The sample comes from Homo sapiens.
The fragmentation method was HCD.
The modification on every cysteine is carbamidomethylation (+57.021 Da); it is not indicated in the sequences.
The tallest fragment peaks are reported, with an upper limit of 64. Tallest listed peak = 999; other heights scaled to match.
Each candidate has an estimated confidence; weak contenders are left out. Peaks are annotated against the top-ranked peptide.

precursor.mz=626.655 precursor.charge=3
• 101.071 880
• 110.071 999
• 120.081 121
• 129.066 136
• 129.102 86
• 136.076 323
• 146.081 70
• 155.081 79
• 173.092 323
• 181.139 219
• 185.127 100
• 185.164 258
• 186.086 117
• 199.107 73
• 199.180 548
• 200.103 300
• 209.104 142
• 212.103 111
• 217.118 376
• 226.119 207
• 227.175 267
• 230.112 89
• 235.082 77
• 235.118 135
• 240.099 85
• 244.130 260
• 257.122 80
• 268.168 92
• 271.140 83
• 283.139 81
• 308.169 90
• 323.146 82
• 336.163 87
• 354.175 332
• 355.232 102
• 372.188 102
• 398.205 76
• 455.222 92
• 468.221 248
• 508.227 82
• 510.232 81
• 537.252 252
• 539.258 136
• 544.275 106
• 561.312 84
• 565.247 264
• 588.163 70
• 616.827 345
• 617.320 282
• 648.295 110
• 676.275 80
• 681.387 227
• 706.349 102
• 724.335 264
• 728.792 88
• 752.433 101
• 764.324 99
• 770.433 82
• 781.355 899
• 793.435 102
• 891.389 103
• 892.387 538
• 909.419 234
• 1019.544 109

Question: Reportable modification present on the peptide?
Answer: No modifications to list.

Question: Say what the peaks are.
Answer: 101.071 (imm Q), 110.071 (imm H), 155.081 (int(TA-18)), 173.092 (int(TA)), 186.086 (int(QG)), 199.107 (y2-18), 199.180 (a2), 200.103 (int(AQ)), 212.103 (int(QT-18)), 217.118 (y2), 226.119 (int(TAA-18)), 227.175 (b2), 230.112 (int(QT)), 235.118 (int(HP)), 244.130 (int(TAA)), 257.122 (int(QQ)), 271.140 (int(AAQ)), 323.146 (int(ANH)), 336.163 (y3-18), 354.175 (y3), 355.232 (b3), 372.188 (int(QTAA)), 468.221 (y4), 510.232 (y10-18^2), 539.258 (y5), 681.387 (b7-18), 724.335 (y7), 752.433 (b8-18), 764.324 (y8-17), 770.433 (b8), 781.355 (y8), 892.387 (y9-17), 909.419 (y9)

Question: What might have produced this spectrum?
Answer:
1) LLQTAATAAQQGGQANHPT [99%]

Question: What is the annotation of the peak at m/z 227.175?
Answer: Ion: b2. m/z: 227.175. Corresponds to the first 2 residues (LL), charge 1+.